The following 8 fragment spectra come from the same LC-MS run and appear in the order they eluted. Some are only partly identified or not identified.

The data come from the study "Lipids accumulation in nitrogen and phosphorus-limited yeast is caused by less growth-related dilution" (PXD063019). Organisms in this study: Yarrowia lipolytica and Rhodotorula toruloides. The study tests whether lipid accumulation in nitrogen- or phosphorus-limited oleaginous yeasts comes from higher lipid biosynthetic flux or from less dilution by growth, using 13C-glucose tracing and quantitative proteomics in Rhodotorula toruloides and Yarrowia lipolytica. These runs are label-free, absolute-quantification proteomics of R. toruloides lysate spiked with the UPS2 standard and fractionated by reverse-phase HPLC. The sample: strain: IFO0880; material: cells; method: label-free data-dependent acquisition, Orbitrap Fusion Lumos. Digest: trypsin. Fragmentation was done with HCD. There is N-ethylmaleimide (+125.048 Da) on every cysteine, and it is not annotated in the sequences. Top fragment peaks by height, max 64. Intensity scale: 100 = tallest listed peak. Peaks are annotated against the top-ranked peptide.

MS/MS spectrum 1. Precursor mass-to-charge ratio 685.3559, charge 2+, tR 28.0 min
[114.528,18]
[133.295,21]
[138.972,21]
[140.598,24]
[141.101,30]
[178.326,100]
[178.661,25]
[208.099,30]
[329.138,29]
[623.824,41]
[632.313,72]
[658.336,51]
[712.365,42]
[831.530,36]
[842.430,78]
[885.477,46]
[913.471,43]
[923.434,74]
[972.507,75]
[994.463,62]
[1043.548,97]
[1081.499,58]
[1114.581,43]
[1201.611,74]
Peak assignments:
y7 658.34
y9 885.48
y10 972.51
y11 1043.55
y12 1114.58
y13 1201.61
b8 712.37
b14-H2O^2 623.82
a2 141.10
Best hit: APSAASARPPVASTS 90%

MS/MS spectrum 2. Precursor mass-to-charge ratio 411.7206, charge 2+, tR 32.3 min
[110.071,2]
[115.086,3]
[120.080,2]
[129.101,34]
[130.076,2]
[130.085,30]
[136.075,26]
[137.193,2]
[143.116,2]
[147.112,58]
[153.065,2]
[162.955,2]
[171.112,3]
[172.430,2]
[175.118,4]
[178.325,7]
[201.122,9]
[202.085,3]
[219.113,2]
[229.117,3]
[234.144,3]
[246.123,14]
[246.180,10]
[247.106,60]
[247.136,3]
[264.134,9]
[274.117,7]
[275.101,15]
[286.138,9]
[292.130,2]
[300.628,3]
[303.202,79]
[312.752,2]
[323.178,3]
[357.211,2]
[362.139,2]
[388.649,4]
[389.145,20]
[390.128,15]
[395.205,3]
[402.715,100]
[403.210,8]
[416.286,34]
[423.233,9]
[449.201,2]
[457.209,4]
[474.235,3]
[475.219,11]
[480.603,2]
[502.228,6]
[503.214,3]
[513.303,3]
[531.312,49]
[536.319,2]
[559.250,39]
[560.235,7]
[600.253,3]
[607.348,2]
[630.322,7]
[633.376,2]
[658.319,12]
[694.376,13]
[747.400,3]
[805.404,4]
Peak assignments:
y1 147.11
y2 246.18
y3 303.20
y4 416.29
y5 531.31
y6 694.38
b2 292.13
y1-H2O 129.10
y1-NH3 130.09
y5-H2O 513.30
b2-H2O 274.12
b2-NH3 275.10
b3-H2O 389.15
b3-NH3 390.13
b4-H2O 502.23
b4-NH3 503.21
b5-H2O 559.25
b5-NH3 560.24
b6-H2O 658.32
a2 264.13
prec-H2O^2 402.72
prec-NH3^2 403.21
IG-CO internal 143.12
IG internal 171.11
DI-CO internal 201.12
DI internal 229.12
DIG internal 286.14
YDIG internal 449.20
imm(Y) 136.08
Best hit: QYDIGVK 99%

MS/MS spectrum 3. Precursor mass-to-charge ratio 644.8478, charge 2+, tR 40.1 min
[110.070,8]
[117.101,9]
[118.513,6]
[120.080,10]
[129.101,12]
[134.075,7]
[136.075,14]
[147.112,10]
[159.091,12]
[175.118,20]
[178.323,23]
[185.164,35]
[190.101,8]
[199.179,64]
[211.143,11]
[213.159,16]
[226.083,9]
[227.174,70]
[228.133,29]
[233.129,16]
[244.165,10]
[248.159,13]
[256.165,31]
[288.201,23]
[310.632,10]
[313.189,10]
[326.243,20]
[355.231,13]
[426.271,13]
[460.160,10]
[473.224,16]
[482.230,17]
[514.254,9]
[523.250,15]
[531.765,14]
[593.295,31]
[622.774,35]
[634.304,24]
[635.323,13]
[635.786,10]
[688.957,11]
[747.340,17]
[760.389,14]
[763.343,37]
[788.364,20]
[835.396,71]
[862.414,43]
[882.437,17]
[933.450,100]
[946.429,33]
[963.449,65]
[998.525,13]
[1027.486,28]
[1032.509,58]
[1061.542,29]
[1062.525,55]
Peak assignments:
y1 147.11
y2 248.16
y6 634.30
y7 763.34
y8 862.41
y9 933.45
y10 1032.51
b3 256.17
b4 355.23
b5 426.27
y1-H2O 129.10
Best hit: AAIVAVEAEGETK via the M+1 peak 90%

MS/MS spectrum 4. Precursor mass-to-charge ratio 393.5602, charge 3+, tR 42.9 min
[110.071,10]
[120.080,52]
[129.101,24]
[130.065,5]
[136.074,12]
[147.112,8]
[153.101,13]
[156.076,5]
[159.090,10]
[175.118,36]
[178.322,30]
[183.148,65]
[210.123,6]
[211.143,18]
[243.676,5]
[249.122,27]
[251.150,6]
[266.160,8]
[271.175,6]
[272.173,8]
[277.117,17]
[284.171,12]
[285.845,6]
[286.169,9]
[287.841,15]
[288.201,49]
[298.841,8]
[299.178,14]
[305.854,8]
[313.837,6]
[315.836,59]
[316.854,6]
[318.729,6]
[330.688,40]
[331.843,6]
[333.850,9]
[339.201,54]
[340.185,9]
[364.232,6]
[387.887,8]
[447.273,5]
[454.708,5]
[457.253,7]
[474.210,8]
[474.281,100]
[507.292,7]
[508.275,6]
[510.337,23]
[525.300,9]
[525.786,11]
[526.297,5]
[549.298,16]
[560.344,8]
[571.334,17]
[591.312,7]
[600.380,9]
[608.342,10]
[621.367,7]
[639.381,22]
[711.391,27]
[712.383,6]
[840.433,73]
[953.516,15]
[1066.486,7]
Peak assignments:
y1 175.12
y2 288.20
y3 474.28
y4 571.33
y4^2 286.17
y6 711.39
y7 840.43
y8 953.52
y9^2 525.79
b5 525.30
b6 608.34
y2-NH3 271.18
y3-NH3 457.25
b5-H2O 507.29
b5-NH3 508.28
b6-NH3 591.31
prec-NH3^3 387.89
PIE internal 340.19
imm(W) 159.09
Best hit: KPIEGT[Dehydrated]PWIR 90%

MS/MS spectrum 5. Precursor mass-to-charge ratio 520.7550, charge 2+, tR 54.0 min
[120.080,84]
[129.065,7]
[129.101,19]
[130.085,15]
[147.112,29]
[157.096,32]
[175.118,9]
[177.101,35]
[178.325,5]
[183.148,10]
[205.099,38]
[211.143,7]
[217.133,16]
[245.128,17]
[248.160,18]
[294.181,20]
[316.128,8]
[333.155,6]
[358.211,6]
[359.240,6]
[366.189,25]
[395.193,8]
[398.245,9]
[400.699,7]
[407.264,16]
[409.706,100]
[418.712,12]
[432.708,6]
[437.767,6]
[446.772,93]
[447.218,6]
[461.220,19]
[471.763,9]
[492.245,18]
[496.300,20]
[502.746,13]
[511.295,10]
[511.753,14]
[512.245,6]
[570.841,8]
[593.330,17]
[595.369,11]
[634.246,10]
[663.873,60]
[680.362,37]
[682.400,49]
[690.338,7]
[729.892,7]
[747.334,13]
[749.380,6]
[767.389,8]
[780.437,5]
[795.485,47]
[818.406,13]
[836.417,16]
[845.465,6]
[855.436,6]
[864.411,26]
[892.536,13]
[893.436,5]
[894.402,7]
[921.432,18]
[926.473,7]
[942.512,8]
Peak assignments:
y1 147.11
y2 294.18
y3 407.26
y5 593.33
y6 680.36
y7 767.39
y8 836.42
y8^2 418.71
y9^2 492.25
b2 205.10
b7 634.25
b8 747.33
b9 894.40
y1-H2O 129.10
y1-NH3 130.09
y7-H2O 749.38
y8-H2O 818.41
y8-H2O^2 409.71
a2 177.10
prec-H2O^2 511.75
prec-NH3^2 512.25
imm(F) 120.08
Best hit: GFS[Dehydrated]SSADLFK 75%; or GFSS[Dehydrated]SADLFK 15%
Same sequence; the site is what is uncertain.

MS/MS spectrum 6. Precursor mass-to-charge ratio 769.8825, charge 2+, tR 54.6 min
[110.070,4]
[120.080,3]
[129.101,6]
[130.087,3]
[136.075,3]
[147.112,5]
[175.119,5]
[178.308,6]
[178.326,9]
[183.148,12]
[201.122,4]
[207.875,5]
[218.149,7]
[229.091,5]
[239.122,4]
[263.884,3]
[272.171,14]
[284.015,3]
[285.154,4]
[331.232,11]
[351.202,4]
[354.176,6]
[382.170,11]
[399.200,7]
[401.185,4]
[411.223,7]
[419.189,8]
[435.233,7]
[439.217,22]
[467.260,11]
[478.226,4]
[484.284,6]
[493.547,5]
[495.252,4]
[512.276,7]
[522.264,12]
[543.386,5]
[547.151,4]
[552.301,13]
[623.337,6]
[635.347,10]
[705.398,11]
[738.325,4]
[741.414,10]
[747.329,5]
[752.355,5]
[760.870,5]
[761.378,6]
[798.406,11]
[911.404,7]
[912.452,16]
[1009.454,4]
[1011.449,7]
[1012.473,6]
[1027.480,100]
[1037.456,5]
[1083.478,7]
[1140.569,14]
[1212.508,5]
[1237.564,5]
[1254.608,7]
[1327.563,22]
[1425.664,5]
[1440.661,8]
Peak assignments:
y1 175.12
y2 272.17
y3 435.23
y4 522.26
y5 635.35
y6 798.41
y7 912.45
y8 1027.48
y9 1140.57
y10 1254.61
y12 1425.66
b3 285.15
b4 399.20
b5 512.28
y8-H2O 1009.45
y10-NH3 1237.56
b4-NH3 382.17
b5-NH3 495.25
a5 484.28
prec-H2O^2 760.87
prec-NH3^2 761.38
LS internal 201.12
NN internal 229.09
NYLS internal 478.23
imm(Y) 136.08
Best hit: IGNNIN[Deamidated]NYLSYPR 99%

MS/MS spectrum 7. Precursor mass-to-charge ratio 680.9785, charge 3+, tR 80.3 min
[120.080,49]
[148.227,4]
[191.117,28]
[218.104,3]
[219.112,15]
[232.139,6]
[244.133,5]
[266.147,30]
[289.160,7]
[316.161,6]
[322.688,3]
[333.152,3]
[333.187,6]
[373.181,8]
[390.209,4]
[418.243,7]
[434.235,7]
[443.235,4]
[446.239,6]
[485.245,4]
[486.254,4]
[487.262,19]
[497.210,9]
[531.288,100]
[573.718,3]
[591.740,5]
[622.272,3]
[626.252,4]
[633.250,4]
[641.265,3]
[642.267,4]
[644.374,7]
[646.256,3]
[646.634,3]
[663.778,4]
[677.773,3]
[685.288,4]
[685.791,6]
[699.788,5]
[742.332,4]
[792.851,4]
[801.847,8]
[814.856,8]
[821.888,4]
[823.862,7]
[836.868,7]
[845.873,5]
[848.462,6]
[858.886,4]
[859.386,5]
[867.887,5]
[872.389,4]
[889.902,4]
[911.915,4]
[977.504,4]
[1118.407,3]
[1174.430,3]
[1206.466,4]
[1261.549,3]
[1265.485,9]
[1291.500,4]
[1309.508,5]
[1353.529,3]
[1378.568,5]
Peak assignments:
y2 232.14
y3 333.19
y4 434.24
y5 531.29
y5^2 266.15
y6 644.37
y6^2 322.69
y8 848.46
y17^2 911.92
b2 219.11
b4 333.15
b5 446.24
y3-NH3 316.16
y15-H2O^2 845.87
a2 191.12
a5 418.24
imm(F) 120.08
Best hit: FAGGLYTTTVEGFIPTTGR plus an iron(III) ion in place of three protons (+52.911 Da), site not determined 90%

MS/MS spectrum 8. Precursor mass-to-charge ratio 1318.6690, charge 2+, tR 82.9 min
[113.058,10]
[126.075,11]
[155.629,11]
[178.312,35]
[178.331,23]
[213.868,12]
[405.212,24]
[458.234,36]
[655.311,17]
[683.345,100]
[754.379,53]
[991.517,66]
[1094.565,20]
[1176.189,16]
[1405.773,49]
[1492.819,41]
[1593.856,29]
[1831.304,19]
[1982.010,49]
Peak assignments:
y4 458.23
y6 683.35
y7 754.38
y13 1405.77
y14 1492.82
y15 1593.86
y18 1982.01
y18^2 991.52
b4 405.21
b6 655.31
Best hit: ASFVYSPQYTSPTLNLLAPQPGER 90%